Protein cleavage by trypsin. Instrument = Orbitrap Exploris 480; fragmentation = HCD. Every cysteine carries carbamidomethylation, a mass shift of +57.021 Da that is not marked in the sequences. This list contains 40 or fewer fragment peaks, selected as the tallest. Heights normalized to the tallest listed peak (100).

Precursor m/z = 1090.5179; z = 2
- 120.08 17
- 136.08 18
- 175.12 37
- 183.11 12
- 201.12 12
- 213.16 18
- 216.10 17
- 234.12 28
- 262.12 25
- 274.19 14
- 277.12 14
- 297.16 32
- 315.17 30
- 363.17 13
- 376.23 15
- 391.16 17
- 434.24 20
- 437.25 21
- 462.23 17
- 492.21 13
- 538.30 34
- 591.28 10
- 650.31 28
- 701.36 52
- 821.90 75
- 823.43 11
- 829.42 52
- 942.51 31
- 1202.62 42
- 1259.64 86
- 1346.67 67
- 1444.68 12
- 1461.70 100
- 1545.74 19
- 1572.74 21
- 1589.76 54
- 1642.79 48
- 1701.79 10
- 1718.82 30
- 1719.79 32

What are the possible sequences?
  VTNFEQN[Deamidated]SGPYLQYTYVR [near certain, 99%]

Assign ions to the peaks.
1461.70 = y12, 1259.64 = y10, 1346.67 = y11, 1589.76 = y13, 829.42 = y6, 701.36 = y5, 1202.62 = y9, 175.12 = y1, 538.30 = y4, 297.16 = b3-18, 942.51 = y7, 1718.82 = y14, 315.17 = b3, 234.12 = int(NF-28), 262.12 = int(NF), 1572.74 = y13-17, 437.25 = y3, 434.24 = a4, 136.08 = immonium Y, 216.10 = int(TN), 391.16 = int(NFE), 462.23 = b4, 120.08 = immonium F, 277.12 = int(FE), 274.19 = y2, 363.17 = int(TNF), 492.21 = int(TNFE), 201.12 = b2, 1444.68 = y12-17, 183.11 = b2-18, 1701.79 = y14-17, 591.28 = b5

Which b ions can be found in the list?
b2, b3, b4 and b5.

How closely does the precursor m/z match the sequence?
Calculation gives m/z 1090.5184, hence an error of -0.4 ppm.

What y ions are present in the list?
y1, y2, y3, y4, y5, y6, y7, y9, y10, y11, y12, y13 and y14.

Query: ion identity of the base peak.
The ion y12 gives the peak at m/z 1461.70; it corresponds to the last 12 residues (NSGPYLQYTYVR), charge 1+.